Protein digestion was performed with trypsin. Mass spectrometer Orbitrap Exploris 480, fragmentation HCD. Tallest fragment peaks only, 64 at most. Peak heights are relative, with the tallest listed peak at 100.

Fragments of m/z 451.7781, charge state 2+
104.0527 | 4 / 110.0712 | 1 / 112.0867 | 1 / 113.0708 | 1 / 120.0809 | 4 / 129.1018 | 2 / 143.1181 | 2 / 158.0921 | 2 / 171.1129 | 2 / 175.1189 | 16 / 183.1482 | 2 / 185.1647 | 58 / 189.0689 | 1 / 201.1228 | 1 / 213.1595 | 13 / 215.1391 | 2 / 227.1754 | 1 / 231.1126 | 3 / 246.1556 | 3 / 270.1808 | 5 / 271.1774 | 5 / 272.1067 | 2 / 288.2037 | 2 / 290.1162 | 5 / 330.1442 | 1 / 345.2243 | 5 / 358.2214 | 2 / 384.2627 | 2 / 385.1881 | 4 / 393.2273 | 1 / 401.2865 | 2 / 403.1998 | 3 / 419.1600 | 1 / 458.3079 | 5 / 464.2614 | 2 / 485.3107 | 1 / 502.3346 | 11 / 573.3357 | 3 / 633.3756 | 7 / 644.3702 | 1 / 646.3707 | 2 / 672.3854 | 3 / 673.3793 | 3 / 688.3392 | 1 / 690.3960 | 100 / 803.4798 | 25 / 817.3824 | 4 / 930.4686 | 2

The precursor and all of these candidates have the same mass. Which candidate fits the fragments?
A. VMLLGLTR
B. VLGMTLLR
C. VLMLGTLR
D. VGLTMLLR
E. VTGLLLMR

B. Per candidate, the matched b and y ions number 3 for A, 9 for B, 5 for C, 6 for D and 3 for E.

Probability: 99%
Peak labels: immonium M = 104.0527 | immonium R-NH3 = 112.0867 | int(LG-CO) = 143.1181 | y1-NH3 = 158.0921 | int(LG) = 171.1129 | y1 = 175.1189 | a2 = 185.1647 | int(GM) = 189.0689 | b2 = 213.1595 | int(TL) = 215.1391 | int(LL) = 227.1754 | b3 = 270.1808 | y2-NH3 = 271.1774 | int(GMT-H2O) = 272.1067 | y2 = 288.2037 | int(GMT) = 290.1162 | y3-NH3 = 384.2627 | y3 = 401.2865 | int(LGMT) = 403.1998 | y4-NH3 = 485.3107 | y4 = 502.3346 | y5 = 633.3756 | y6-H2O = 672.3854 | y6 = 690.3960 | y7 = 803.4798